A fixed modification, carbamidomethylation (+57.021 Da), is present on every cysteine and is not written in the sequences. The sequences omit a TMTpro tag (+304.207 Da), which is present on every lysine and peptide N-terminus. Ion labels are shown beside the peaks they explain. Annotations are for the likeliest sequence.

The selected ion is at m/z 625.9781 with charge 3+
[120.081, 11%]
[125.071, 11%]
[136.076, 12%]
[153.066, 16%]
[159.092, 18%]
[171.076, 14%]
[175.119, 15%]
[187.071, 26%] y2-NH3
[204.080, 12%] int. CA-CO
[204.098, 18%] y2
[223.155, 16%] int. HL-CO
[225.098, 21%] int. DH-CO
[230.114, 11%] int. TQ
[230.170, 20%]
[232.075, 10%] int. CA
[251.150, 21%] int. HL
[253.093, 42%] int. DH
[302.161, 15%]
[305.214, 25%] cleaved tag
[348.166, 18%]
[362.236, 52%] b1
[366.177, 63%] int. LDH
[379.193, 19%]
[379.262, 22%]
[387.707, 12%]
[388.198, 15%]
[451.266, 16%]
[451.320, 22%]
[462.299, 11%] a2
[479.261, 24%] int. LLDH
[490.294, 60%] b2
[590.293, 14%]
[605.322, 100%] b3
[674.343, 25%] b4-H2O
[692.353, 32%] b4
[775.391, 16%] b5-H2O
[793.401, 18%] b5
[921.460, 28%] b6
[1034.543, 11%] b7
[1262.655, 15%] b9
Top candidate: GQDSTQLLDHLCAN - 0.99
Molecular formula: C71[13C]7H127N21[15N]2O28S; Mass error: +0.4 ppm; Explained intensity: 71%; Cleavages seen: 9 of 13; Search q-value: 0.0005; Protein match: Dimethylglycine dehydrogenase, mitochondrial (Dmgdh, Q63342); Position in protein: 537-550; Species: Rattus norvegicus; Observed mass: 1874.912 Da; Termini: one end was not made by the enzyme

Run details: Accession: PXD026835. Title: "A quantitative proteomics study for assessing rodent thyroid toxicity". organism=Rattus norvegicus. Recorded for this sample: strain: Wistar (RjHan:WI), male; material: liver; fraction: 2. Digestion enzyme: trypsin. Measured on Q Exactive HF (HCD).